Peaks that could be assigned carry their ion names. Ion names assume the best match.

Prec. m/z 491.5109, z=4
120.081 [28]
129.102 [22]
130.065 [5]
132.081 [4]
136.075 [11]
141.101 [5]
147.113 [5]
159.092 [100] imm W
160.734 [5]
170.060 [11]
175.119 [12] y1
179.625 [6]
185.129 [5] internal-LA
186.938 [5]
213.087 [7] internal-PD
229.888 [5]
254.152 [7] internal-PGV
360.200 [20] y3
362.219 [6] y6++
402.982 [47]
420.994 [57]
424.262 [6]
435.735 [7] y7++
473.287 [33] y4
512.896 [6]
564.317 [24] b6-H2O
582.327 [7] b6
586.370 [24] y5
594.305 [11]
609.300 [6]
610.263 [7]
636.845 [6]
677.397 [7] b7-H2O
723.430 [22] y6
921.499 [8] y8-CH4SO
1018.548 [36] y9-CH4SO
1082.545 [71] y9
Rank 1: EAKPGVLWPDM(+15.99)HLLANR, high, 99%
Modifications: oxidation on M11 | Chemical formula: C88H139N25O24S | Monoisotopic mass: 1962.0146 Da | Protein's organism: Trichoplusia ni | Precursor neutral mass: 1962.014 Da | Order not shown by the fragments: E1-V6, L7-W8, P9-D10, A15-N16

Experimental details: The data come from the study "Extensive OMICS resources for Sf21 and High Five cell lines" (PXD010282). The study's record names Spodoptera frugiperda and Trichoplusia ni. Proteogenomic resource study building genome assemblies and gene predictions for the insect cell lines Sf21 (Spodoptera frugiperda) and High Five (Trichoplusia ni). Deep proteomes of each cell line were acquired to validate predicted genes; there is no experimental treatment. Recorded for this sample: strain: High Five; material: cells; extract: tryptic peptides, high pH reversed-phase prefractionated; method: MaxQuant Andromeda peak list, HCD FTMS. The proteins underwent trypsin digestion. Note that fragments of known charge are reported as if singly charged.